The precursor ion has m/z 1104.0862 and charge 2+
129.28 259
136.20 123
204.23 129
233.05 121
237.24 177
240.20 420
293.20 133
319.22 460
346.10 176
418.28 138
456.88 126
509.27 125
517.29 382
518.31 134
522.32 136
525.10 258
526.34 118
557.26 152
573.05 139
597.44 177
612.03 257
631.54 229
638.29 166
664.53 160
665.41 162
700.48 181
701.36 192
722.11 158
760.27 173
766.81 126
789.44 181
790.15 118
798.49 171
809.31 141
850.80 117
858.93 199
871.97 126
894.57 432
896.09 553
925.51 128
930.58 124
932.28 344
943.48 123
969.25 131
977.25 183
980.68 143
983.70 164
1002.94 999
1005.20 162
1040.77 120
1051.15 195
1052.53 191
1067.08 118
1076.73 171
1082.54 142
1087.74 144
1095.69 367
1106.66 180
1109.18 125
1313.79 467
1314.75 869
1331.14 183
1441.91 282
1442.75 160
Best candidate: MLTYEKKPDSAIAEIVVDGK
Posterior probability: 98%
Monoisotopic mass: 2206.1555 Da | Mass error: +1.1 ppm | Share of listed intensity explained: 35% | Backbone bonds with an ion: 12 of 19 | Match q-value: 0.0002 | Measured neutral mass: 2206.158 Da | Order not fixed by the main ion series: M1-Y4, P8-D9, I12-E14, G19-K20
Assigned peaks: 129.28 = y1-H2O; 136.20 = imm. Y; 204.23 = y2; 319.22 = y3; 418.28 = y4; 509.27 = b4; 517.29 = y5; 518.31 = y5 iso1; 597.44 = b10²⁺; 638.29 = b5; 789.44 = b14²⁺; 894.57 = b7; 943.48 = y9; 1002.94 = b18²⁺; 1106.66 = b9; 1313.79 = y13; 1441.91 = y14; 1442.75 = y14 iso1

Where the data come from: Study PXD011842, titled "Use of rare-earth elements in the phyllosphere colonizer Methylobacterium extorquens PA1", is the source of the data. The sample was obtained from Methylorubrum extorquens PA1. Cleaved with trypsin. MS/MS on Orbitrap Fusion, fragmentation by HCD. Fragment tolerance: 0.5 m/z.